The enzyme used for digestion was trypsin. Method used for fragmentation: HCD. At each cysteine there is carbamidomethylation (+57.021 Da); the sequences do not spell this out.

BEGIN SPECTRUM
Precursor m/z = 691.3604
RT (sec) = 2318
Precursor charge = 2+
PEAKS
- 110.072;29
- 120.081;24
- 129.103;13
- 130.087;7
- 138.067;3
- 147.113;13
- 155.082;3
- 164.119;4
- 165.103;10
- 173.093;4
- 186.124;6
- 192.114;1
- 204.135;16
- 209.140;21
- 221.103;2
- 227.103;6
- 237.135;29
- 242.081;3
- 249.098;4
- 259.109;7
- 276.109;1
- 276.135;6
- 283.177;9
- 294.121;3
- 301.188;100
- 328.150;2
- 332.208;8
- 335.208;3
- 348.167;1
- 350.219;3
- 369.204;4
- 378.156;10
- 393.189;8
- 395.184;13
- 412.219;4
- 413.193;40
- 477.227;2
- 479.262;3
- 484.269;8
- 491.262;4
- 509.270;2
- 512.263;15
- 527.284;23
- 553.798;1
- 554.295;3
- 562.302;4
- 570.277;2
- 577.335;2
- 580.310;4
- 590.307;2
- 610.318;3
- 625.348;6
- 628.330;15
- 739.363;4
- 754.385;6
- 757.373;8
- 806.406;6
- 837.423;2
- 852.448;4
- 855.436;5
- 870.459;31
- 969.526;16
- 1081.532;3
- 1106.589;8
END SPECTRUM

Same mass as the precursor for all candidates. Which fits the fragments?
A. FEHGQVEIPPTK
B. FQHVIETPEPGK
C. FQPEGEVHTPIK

B, that is, FQHVIETPEPGK. Looking at matched b and y ions, we get 1 for A, 17 for B and 4 for C.

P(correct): 99%
What each peak is:
mz,ion
110.07,immonium H
120.08,immonium F
129.10,y1-H2O
130.09,y1-NH3
147.11,y1
155.08,internal-PG
186.12,y2-H2O
204.14,y2
209.14,internal-HV-CO
227.10,internal-PE
237.14,internal-HV
259.11,b2-NH3
276.14,b2
283.18,y3-H2O
301.19,y3
328.15,internal-ETP
350.22,internal-HVI
395.18,b3-H2O
412.22,y4-H2O
413.19,b3
479.26,internal-HVIE
484.27,a4
509.27,y5-H2O
512.26,b4
527.28,y5
553.80,y10++
610.32,y6-H2O
625.35,b5
628.33,y6
739.36,y7-H2O
754.39,b6
757.37,y7
837.42,b7-H2O
852.45,y8-H2O
855.44,b7
870.46,y8
969.53,y9
1081.53,b9
1106.59,y10